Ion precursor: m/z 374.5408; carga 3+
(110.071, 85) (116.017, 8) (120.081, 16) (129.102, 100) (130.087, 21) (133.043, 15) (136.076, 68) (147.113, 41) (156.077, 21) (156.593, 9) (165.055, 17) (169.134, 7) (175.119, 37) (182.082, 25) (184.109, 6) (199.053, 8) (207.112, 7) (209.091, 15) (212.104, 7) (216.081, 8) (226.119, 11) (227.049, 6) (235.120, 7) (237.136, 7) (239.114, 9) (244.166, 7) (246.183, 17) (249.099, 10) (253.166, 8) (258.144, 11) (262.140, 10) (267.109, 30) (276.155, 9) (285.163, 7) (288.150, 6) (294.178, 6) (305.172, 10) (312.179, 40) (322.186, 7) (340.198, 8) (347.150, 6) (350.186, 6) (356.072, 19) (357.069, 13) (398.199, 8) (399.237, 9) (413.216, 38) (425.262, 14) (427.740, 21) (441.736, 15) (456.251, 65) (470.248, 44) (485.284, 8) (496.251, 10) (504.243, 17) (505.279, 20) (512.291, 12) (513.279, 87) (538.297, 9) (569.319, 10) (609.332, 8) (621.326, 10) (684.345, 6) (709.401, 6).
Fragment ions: 147.113 y1 +K; 276.155 y2 +E; 413.216 y3 +H; 207.112 y3^2; 609.332 y5 +PV; 305.172 y5^2; 399.237 b3 +IRE; 513.279 b4 +N; 709.401 b6 +PV; 129.102 y1-H2O; 130.087 y1-NH3; 258.144 y2-H2O; 253.166 b2-NH3; 496.251 b4-NH3; 485.284 a4; 110.071 Imm-H
Likeliest peptide: IRENPVHEK
Assignment confidence: near certain
Molecular formula: C48H80N16O15 | Precursor mass error: +1.5 ppm | Explained intensity: 38% | Cleavages seen: 5 of 8 | Source protein: Large ribosomal subunit protein uL18 (rpl5b, Q6IQB1) | Position in protein: 247-255 | Species: Danio rerio | Peptide ends: one end was not made by the enzyme

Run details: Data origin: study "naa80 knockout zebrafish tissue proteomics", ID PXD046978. Sample species: Danio rerio. The sample: material: gut; genotype: wild type. Enzyme used for proteolysis: trypsin. Setup: Orbitrap Exploris 480, HCD.